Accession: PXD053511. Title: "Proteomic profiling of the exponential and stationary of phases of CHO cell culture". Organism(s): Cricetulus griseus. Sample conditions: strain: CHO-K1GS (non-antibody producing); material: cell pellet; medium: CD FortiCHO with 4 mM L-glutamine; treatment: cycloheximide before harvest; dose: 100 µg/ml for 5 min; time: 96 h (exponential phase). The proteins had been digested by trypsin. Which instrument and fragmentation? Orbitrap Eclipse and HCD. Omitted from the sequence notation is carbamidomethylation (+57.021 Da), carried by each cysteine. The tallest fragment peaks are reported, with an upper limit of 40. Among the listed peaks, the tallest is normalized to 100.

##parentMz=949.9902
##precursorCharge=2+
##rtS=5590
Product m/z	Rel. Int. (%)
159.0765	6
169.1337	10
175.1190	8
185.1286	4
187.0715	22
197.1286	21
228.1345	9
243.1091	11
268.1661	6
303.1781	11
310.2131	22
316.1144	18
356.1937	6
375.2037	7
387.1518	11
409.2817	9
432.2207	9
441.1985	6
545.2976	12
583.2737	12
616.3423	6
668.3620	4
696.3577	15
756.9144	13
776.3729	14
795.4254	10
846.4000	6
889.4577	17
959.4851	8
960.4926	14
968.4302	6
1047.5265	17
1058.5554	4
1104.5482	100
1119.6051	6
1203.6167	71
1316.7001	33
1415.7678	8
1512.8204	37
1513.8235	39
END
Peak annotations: 159.08 a2, 169.13 PV-28 internal, 175.12 y1, 185.13 AL internal, 187.07 b2, 197.13 PV internal, 268.17 APV internal, 303.18 y2, 310.21 PVI internal, 316.11 b3, 387.15 b4, 409.28 PVIV internal, 432.22 y3, 583.27 b6, 616.34 y5, 668.36 a7, 696.36 b7, 756.91 y14^2+, 776.37 y6, 795.43 b8, 889.46 y7, 960.49 y8, 1047.53 y9, 1104.55 y10, 1203.62 y11, 1316.70 y12, 1415.77 y13, 1512.82 y14, 1513.82 y14 13C
Top hit: GEEAPVIVGSALCALEQR - 99%
Modifications: only the fixed ones
Calculated mass: 1897.9568 Da
Explained intensity: 87%
Backbone bonds with an ion: 15 of 17
Precursor neutral mass: 1897.966 Da
Residues the ladder does not order: G1-E2, A14-L15